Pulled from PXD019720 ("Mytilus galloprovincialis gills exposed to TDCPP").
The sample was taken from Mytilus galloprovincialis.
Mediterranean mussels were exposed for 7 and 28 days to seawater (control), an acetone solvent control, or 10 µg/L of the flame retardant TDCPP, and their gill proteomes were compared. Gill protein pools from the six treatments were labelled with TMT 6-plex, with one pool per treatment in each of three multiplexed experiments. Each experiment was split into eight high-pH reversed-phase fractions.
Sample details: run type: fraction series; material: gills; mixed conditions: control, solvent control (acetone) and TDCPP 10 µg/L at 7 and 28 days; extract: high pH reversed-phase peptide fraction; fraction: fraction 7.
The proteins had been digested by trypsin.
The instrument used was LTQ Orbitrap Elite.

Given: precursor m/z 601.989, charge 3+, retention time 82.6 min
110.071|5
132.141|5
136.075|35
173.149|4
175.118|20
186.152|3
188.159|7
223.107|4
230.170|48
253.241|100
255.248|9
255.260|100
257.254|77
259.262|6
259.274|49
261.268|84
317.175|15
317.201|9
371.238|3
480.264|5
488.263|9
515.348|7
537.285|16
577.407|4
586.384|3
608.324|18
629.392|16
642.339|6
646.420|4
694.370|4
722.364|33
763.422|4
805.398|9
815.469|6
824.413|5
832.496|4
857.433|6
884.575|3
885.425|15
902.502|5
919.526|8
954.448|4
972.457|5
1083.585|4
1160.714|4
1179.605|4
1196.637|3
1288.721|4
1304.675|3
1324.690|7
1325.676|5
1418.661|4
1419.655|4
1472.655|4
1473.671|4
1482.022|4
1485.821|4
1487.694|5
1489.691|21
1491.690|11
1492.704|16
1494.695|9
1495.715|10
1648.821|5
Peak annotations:
230.17  tag ion
136.08  Y immonium
722.36  b5+
175.12  y1+
608.32  b4+
537.29  b3+
629.39  y3-NH3+
885.43  b6+
317.20  b1+
919.53  y5+
1324.69  y9+
515.35  y2-NH3+
815.47  y4-NH3+
857.43  a6+
902.50  y5-NH3+
480.26  b2+
972.46  b7+
832.50  y4+
694.37  a5+
1179.61  y7-NH3+
954.45  b7-H2O+
646.42  y3+
1196.64  y7+
Peptide matches:
1. [TMT6plex]-SYGANYSWNK[TMT6plex]R (confidence 0.99)
Modifications: a TMT 6/10/11-plex tag on the N-terminus and a TMT 6/10/11-plex tag on K10; Elemental formula: C76[13C]8H124N20[15N]2O22; Matched intensity: 31%; Bond coverage: 9 of 10; Protein: NADH dehydrogenase [ubiquinone] iron-sulfur protein 4, mitochondrial (MGAL_10B053330, A0A8B6BM85); Organism: Mytilus galloprovincialis; Measured neutral mass: 1802.945 Da
Likely interfering peptide: [TMT6plex]-SGNPGYIVGK[TMT6plex]PVR (3+, m/z 601.36): y3+ 371.24, b3+ 488.26, b5+ 642.34, b6+ 805.40